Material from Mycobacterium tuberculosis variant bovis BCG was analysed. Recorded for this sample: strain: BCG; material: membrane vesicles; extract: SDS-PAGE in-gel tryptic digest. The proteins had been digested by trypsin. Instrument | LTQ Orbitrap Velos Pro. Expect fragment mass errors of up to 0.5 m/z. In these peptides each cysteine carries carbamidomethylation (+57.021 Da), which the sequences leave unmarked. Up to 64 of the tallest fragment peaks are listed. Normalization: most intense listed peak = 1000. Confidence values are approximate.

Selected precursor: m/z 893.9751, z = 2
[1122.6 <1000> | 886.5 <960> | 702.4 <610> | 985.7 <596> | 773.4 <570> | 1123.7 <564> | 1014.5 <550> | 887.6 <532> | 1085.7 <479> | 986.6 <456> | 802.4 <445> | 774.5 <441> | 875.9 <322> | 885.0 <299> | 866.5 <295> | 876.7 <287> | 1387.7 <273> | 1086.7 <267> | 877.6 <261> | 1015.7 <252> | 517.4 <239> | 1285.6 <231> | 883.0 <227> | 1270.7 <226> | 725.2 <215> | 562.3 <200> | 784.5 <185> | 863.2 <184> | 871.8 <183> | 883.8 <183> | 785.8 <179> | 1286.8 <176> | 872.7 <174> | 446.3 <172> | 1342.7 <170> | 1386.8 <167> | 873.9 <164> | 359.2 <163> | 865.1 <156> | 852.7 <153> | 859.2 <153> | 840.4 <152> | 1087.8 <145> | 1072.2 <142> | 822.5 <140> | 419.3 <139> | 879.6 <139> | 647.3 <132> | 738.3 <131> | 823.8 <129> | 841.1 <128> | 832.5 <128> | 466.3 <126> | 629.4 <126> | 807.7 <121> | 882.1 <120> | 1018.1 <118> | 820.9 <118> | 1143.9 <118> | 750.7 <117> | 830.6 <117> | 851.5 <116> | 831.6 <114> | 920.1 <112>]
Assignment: SSILTYHVIAGQASPSR
Confidence in the match: 99%
Calculated mass: 1785.9373 Da | Precursor error: -1.0 ppm | Backbone bonds with an ion: 11 of 16 | Protein: Cell surface glycolipoprotein MPT83 (mpt83, P9WNF3) | Taxon: Mycobacterium tuberculosis | Measured neutral mass: 1785.936 Da | Order not shown by the fragments: S1-I3, G11-Q12, P15-R17
Annotated peaks: 359.2 [y3] | 446.3 [y4] | 517.4 [y5] | 647.3 [b6-H2O] | 702.4 [y7] | 750.7 [y14²⁺] | 773.4 [y8] | 784.5 [b7-H2O] | 802.4 [b7] | 885.0 [p-H2O²⁺] | 886.5 [y9] | 887.6 [y9 iso1] | 985.7 [y10] | 986.6 [y10 iso1] | 1014.5 [b9] | 1015.7 [b9 iso1] | 1085.7 [b10] | 1086.7 [b10 iso1] | 1122.6 [y11] | 1123.7 [y11 iso1] | 1270.7 [b12] | 1285.6 [y12] | 1286.8 [y12 iso1] | 1386.8 [y13]